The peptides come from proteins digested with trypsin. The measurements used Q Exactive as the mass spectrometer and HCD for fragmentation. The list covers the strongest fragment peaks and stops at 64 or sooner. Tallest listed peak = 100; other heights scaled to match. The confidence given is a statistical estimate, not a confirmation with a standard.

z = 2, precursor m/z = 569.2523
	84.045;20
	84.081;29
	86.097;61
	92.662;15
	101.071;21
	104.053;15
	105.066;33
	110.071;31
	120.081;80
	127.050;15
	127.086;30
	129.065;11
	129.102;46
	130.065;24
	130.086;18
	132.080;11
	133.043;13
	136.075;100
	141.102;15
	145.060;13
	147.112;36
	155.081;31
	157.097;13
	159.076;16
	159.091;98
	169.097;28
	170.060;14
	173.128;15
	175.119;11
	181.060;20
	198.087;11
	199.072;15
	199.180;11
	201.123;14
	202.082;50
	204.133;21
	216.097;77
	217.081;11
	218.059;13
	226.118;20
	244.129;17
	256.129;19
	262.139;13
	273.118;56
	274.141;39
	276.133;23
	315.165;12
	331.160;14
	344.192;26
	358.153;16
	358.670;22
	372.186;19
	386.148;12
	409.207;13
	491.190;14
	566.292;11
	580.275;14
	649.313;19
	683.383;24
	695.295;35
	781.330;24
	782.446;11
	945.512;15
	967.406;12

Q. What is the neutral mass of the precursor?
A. It is 1136.490 Da, since (m/z − 1.00728) × 2 gives that value.

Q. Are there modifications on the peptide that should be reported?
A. Yep: carbamidomethylation on C7.

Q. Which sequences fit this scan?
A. SQGVFQC(cam)GPAS
Confidence: near certain, 99%
Competing matches: none close

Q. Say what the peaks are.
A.
y3	274.141
y4	331.160
y5	491.190
b2	216.097
b3	273.118
b4	372.186
y2-H2O	159.076
y3-H2O	256.129
b2-H2O	198.087
b2-NH3	199.072
a4	344.192
int(GPA)	226.118
int(C(cam)GPA)	386.148
imm Q-NH3	84.045
imm Q	101.071
imm F	120.081
imm C(cam)	133.043

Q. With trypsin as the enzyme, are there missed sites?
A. No, none.

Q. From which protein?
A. Protein-glutamine gamma-glutamyltransferase E (TGM3, Q08188), residues 361 to 371.

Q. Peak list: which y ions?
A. y3, y4 and y5.